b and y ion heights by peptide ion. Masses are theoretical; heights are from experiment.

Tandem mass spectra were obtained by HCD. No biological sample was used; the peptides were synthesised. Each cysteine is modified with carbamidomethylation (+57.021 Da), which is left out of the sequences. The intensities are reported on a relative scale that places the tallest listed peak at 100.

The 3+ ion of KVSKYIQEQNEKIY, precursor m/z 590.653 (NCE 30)
182.081  90 <y1>
228.171  26 <b2>
295.165  68 <y2>
315.203  16 <b3>
360.226  16 <b6++>
423.260  21 <y3>
443.298  11 <b4>
488.777  11 <b8++>
606.361  21 <b5>
609.828  21 <b10++>
666.346  53 <y5>
674.349  100 <b11++>
719.445  37 <b6>
738.396  84 <b12++>
771.894  74 <y12++>
794.404  26 <y6>
794.938  37 <b13++>
821.428  42 <y13++>
923.447  26 <y7>
976.546  16 <b8>
1051.505  16 <y8>
1347.690  16 <b11>

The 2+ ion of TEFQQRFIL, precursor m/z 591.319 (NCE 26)
132.102  8 <y1>
231.098  68 <b2>
245.186  20 <y2>
378.166  10 <b3>
392.254  2 <y3>
395.696  20 <b6++>
402.740  3 <y6++>
469.230  35 <b7++>
476.274  29 <y7++>
506.225  4 <b4>
525.772  14 <b8++>
540.795  3 <y8++>
548.355  14 <y4>
676.414  34 <y5>
790.384  14 <b6>
804.473  38 <y6>
937.453  46 <b7>
951.541  100 <y7>
1050.537  12 <b8>
1080.584  3 <y8>

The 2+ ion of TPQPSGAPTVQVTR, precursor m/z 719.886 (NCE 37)
175.119  6 <y1>
199.108  9 <b2>
276.167  3 <y2>
327.166  6 <b3>
375.235  2 <y3>
400.735  3 <y7++>
503.294  4 <y4>
602.362  3 <y5>
703.410  3 <y6>
800.462  41 <y7>
871.500  4 <y8>
928.521  12 <y9>
1015.553  21 <y10>
1112.606  100 <y11>
1240.664  8 <y12>

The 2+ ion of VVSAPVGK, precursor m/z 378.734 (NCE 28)
199.144  22 <b2>
204.134  10 <y2>
303.203  2 <y3>
329.200  1 <y7++>
400.255  46 <y4>
471.293  7 <y5>
558.325  100 <y6>
657.393  20 <y7>

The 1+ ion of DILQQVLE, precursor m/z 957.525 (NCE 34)
148.060  9 <y1>
229.118  87 <b2>
261.145  24 <y2>
342.202  100 <b3>
470.261  59 <b4>
488.271  10 <y4>
598.320  63 <b5>
697.388  43 <b6>
810.472  5 <b7>

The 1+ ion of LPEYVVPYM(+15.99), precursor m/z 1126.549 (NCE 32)
166.053  12 <y1>
211.144  8 <b2>
329.117  24 <y2>
340.187  20 <b3>
426.169  100 <y3>
503.250  37 <b4>
525.238  23 <y4>
602.318  63 <b5>
701.387  25 <b6>

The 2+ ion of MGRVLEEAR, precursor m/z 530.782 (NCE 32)
175.119  30 <y1>
189.069  3 <b2>
246.156  100 <y2>
345.170  13 <b3>
375.199  16 <y3>
408.208  3 <b7++>
436.751  3 <y7++>
444.239  3 <b4>
465.262  3 <y8++>
504.241  9 <y4>
557.323  5 <b5>
617.325  17 <y5>
686.365  22 <b6>
716.394  22 <y6>
815.408  66 <b7>
886.445  14 <b8>

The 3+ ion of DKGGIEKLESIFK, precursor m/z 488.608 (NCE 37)
147.113  67 <y1>
204.136  1 <y3++>
244.129  15 <b2>
294.181  100 <y2>
301.151  5 <b3>
358.172  10 <b4>
368.716  2 <y6++>
407.265  9 <y3>
421.243  2 <b8++>
432.763  7 <y7++>
471.256  13 <b5>
485.764  2 <b9++>
494.297  33 <y4>
497.284  3 <y8++>
529.280  3 <b10++>
553.826  2 <y9++>
582.337  3 <y10++>
600.299  9 <b6>
610.848  20 <y11++>
623.340  34 <y5>
728.394  8 <b7>
736.424  30 <y6>
841.478  1 <b8>
864.519  12 <y7>
970.520  1 <b9>
993.562  7 <y8>
1057.552  3 <b10>

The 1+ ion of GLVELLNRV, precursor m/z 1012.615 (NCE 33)
171.113  10 <b2>
270.181  45 <b3>
274.187  15 <y2>
388.230  10 <y3>
399.224  85 <b4>
501.314  15 <y4>
512.308  75 <b5>
614.398  100 <y5>
625.392  25 <b6>
895.536  45 <b8>